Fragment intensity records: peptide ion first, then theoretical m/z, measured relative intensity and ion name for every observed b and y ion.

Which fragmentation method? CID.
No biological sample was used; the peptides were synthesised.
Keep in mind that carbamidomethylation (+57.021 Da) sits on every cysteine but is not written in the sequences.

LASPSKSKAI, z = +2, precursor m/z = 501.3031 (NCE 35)
• 185.128 (12) b2
• 203.139 (6) y2
• 272.160 (12) b3
• 317.200 (2) y6++
• 365.727 (23) y7++
• 400.237 (31) b8++
• 409.243 (100) y8++
• 418.266 (4) y4
• 435.756 (24) b9++
• 444.761 (23) y9++
• 546.361 (2) y5
• 633.393 (3) y6
• 671.372 (1) b7
• 730.446 (36) y7
• 799.467 (14) b8
• 817.478 (17) y8
• 870.504 (2) b9
• 888.515 (3) y9

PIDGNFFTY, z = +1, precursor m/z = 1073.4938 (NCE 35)
• 326.171 (16) b3
• 383.193 (11) b4
• 430.197 (25) y3
• 497.235 (38) b5
• 577.266 (1) y4
• 644.304 (90) b6
• 691.309 (4) y5
• 748.330 (6) y6
• 791.372 (76) b7
• 863.357 (15) y7
• 892.420 (100) b8
• 976.441 (4) y8

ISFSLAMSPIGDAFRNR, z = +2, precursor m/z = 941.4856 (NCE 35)
• 289.162 (3) y2
• 348.192 (2) b3
• 435.224 (4) b4
• 523.281 (4) y9++
• 548.308 (2) b5
• 566.797 (4) y10++
• 592.331 (3) y4
• 619.345 (11) b6
• 632.317 (5) y11++
• 663.369 (100) y5
• 667.835 (8) y12++
• 724.377 (5) y13++
• 750.385 (5) b7
• 767.893 (6) y14++
• 778.395 (4) y6
• 797.408 (4) b15++
• 835.417 (3) y7
• 837.417 (6) b8
• 841.428 (12) y15++
• 854.430 (2) b16++
• 884.944 (15) y16++
• 934.470 (5) b9
• 1045.554 (12) y9
• 1047.554 (3) b10
• 1104.576 (1) b11
• 1132.586 (7) y10
• 1219.603 (10) b12
• 1263.626 (5) y11
• 1334.663 (4) y12
• 1447.747 (1) y13
• 1534.779 (1) y14
• 1593.809 (5) b15
• 1707.852 (10) b16

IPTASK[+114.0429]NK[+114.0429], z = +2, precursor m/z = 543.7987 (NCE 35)
• 211.144 (5) b2
• 261.156 (9) y1
• 312.192 (4) b3
• 356.703 (2) b6++
• 375.199 (16) y2
• 383.229 (4) b4
• 438.730 (3) y6++
• 487.257 (100) y7++
• 617.337 (6) y3
• 704.369 (10) y4
• 712.399 (6) b6
• 775.406 (7) y5
• 826.442 (13) b7
• 876.453 (16) y6
• 973.506 (8) y7

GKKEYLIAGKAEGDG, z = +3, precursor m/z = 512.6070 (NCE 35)
• 186.124 (2) b2
• 191.066 (2) y2
• 248.088 (1) y3
• 314.219 (1) b3
• 352.664 (11) y8++
• 360.208 (19) b6++
• 409.206 (18) y9++
• 416.750 (69) b7++
• 443.261 (8) b4
• 448.167 (2) y5
• 452.269 (57) b8++
• 465.748 (1) y10++
• 480.779 (3) b9++
• 544.827 (2) b10++
• 576.262 (4) y6
• 580.345 (3) b11++
• 606.325 (6) b5
• 633.284 (66) y7
• 644.867 (18) b12++
• 673.377 (12) b13++
• 675.849 (7) y13++
• 704.321 (100) y8
• 719.409 (23) b6
• 730.891 (25) b14++
• 817.405 (14) y9
• 832.493 (10) b7

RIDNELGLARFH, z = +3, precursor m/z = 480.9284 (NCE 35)
• 156.077 (20) y1
• 250.135 (8) b4++
• 265.645 (5) y4++
• 270.192 (4) b2
• 303.145 (3) y2
• 314.656 (7) b5++
• 322.187 (15) y5++
• 350.698 (39) y6++
• 371.198 (5) b6++
• 385.219 (10) b3
• 399.709 (7) b7++
• 407.240 (31) y7++
• 456.251 (5) b8++
• 459.246 (19) y3
• 471.761 (27) y8++
• 491.769 (1) b9++
• 499.262 (22) b4
• 528.783 (4) y9++
• 530.283 (51) y4
• 569.820 (50) b10++
• 586.296 (5) y10++
• 628.305 (88) b5
• 642.838 (4) y11++
• 643.367 (100) y5
• 700.389 (81) y6
• 741.389 (13) b6
• 798.410 (32) b7
• 813.473 (8) y7
• 911.495 (2) b8

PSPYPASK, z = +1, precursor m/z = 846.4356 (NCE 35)
• 402.235 (69) y4
• 445.208 (6) b4
• 542.261 (3) b5
• 565.298 (4) y5
• 613.298 (7) b6
• 662.351 (100) y6
• 700.330 (14) b7
• 749.383 (10) y7

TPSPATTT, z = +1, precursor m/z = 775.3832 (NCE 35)
• 286.140 (7) b3
• 322.161 (2) y3
• 454.230 (40) b5
• 490.251 (100) y5
• 555.277 (38) b6
• 577.283 (42) y6
• 656.325 (33) b7
• 674.336 (15) y7

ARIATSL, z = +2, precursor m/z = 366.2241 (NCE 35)
• 132.102 (31) y1
• 219.134 (46) y2
• 228.146 (13) b2
• 300.677 (8) b6++
• 320.182 (27) y3
• 341.230 (4) b3
• 391.219 (2) y4
• 412.267 (42) b4
• 504.303 (15) y5
• 513.314 (63) b5
• 600.346 (100) b6

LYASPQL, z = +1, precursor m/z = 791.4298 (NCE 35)
• 260.160 (2) y2
• 357.213 (100) y3
• 435.224 (3) b4
• 444.245 (17) y4
• 515.282 (8) y5
• 532.277 (3) b5
• 660.335 (19) b6
• 678.346 (2) y6

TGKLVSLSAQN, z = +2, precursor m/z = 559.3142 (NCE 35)
• 261.119 (7) y2
• 287.171 (6) b3
• 332.156 (3) y3
• 400.255 (4) b4
• 419.188 (35) y4
• 429.258 (4) b9++
• 480.280 (55) y9++
• 493.287 (100) b10++
• 499.324 (63) b5
• 508.790 (2) y10++
• 532.273 (8) y5
• 586.356 (8) b6
• 619.305 (47) y6
• 699.440 (45) b7
• 718.373 (4) y7
• 786.472 (9) b8
• 831.457 (2) y8
• 857.509 (7) b9
• 985.568 (13) b10

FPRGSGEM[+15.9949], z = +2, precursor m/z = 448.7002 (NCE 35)
• 166.053 (40) y1
• 245.128 (3) b2
• 295.096 (3) y2
• 326.640 (3) y6++
• 352.117 (8) y3
• 366.177 (16) b7++
• 375.166 (30) y7++
• 401.230 (9) b3
• 458.251 (3) b4
• 496.171 (5) y5
• 545.283 (10) b5
• 602.305 (12) b6
• 652.272 (12) y6
• 731.347 (100) b7
• 749.325 (14) y7